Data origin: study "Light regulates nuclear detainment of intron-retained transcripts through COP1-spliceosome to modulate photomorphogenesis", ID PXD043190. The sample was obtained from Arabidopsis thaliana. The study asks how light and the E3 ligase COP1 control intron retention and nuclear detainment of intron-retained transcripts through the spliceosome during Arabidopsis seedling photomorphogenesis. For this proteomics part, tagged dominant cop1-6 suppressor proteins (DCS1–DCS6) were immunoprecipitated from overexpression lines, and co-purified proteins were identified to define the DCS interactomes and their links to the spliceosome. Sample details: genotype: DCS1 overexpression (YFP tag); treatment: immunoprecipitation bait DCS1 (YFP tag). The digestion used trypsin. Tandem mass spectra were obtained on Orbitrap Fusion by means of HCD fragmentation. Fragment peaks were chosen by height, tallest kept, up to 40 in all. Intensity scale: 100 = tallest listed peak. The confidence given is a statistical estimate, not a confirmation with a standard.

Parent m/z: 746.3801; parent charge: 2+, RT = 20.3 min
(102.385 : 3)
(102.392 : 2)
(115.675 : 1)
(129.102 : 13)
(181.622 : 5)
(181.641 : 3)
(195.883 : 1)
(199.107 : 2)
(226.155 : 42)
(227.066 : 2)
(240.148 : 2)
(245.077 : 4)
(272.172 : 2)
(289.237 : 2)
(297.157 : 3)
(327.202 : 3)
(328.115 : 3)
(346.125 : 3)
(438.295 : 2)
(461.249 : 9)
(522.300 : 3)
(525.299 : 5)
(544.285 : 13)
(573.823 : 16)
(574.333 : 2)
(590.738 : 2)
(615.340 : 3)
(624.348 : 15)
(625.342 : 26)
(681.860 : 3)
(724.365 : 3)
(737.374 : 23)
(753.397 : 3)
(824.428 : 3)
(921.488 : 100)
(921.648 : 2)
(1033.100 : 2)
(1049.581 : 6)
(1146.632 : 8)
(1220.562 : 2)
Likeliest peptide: EDTPKPAQPGQAPR
How sure: secure
Other contenders: none
Modifications: none | Precursor mass error: -1.4 ppm | Bond coverage: 9 of 13 | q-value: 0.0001 | Precursor neutral mass: 1490.746 Da
Assigned peaks: y2 272.172 | y6 625.342 | y7 753.397 | y8 824.428 | y9 921.488 | y9++ 461.249 | y10 1049.581 | y10++ 525.299 | y11 1146.632 | y11++ 573.823 | y12++ 624.348 | y13++ 681.860 | b2 245.077 | b3 346.125 | y12-H2O++ 615.340 | b2-H2O 227.066 | b3-H2O 328.115 | p-H2O++ 737.374 | int(TP) 199.107 | int(PK) 226.155 | int(PAQ) 297.157 | int(TPK) 327.202 | int(PKPAQ) 522.300